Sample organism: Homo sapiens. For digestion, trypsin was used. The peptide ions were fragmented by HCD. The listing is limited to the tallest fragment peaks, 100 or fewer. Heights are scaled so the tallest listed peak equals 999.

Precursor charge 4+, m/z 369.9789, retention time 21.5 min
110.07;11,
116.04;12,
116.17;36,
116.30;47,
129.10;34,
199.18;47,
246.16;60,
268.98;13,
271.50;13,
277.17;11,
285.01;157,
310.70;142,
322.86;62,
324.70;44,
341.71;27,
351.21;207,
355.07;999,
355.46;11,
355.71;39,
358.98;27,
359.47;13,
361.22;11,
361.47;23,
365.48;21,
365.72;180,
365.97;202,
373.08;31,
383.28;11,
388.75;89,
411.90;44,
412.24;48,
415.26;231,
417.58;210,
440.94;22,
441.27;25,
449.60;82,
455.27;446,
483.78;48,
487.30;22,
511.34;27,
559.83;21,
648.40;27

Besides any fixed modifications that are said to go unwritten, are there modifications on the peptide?
No, nothing to report.

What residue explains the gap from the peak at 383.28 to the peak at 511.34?
A gap of 128.06 fits glutamine (Q), residue mass 128.06.

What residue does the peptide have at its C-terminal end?
R, that is, arginine.

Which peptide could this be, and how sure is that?
LLRQHKGRLEAR
Conf.: almost certain
Competing matches: -

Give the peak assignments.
{"y(11)+++": 455.27, "y(7)++": 415.26, "y(10)+++": 417.58, "y(6)++": 351.21, "prec-NH3++++ iso1": 365.97, "prec-NH3++++": 365.72, "b(6)++": 388.75, "y(8)+++": 322.86, "y(2)": 246.16, "y(8)++": 483.78, "a(2)": 199.18, "b(5)++": 324.70, "b(5)": 648.40, "b(4)": 511.34, "y(11)++++": 341.71, "prec-H2O++++": 365.48, "imm. H": 110.07, "b(3)": 383.28, "y(7)+++": 277.17}